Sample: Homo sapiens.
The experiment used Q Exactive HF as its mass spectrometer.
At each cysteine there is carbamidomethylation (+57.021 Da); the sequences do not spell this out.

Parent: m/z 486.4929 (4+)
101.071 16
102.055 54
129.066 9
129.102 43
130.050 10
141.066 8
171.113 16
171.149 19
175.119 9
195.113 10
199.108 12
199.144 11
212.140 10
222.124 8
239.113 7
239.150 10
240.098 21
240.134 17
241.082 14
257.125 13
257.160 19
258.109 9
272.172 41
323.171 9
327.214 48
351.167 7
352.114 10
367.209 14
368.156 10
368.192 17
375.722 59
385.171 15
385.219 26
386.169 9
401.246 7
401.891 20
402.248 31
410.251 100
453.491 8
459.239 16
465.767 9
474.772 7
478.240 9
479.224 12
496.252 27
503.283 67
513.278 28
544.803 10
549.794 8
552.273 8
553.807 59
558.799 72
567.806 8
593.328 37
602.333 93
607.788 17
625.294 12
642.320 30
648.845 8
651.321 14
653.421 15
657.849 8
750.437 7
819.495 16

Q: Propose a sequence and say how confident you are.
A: KQQQEPTGEPS(+79.97)PKRPR
Conf.: 0.99
Other candidates: n/a

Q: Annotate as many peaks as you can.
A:
101.071,imm Q
102.055,imm E
171.113,internal PT-CO
175.119,y1
199.108,internal PT
239.150,b2-H2O
240.098,internal QE-H2O
240.134,b2-NH3
257.125,internal QQ
257.160,b2
258.109,internal QE
272.172,y2
327.214,y5^2
367.209,b3-H2O
368.156,internal QQE-H2O
368.192,b3-NH3
385.171,internal EPTG
385.219,b3
386.169,internal QQE
410.251,y7-H3PO4^2
459.239,y7^2
474.772,y8-H3PO4^2
496.252,b4-NH3
503.283,y9-H3PO4^2
513.278,b4
552.273,y9^2
553.807,y10-H3PO4^2
602.333,y11-H3PO4^2
625.294,b5-NH3
642.320,b5
651.321,y11^2
653.421,y5
819.495,y7-H3PO4

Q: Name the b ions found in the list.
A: b2, b3, b4 and b5.

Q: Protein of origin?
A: High mobility group protein HMGI-C (HMGA2, P52926), residues 34 to 49.

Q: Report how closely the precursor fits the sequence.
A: Calculated m/z 486.4928 implies an error of +0.2 ppm.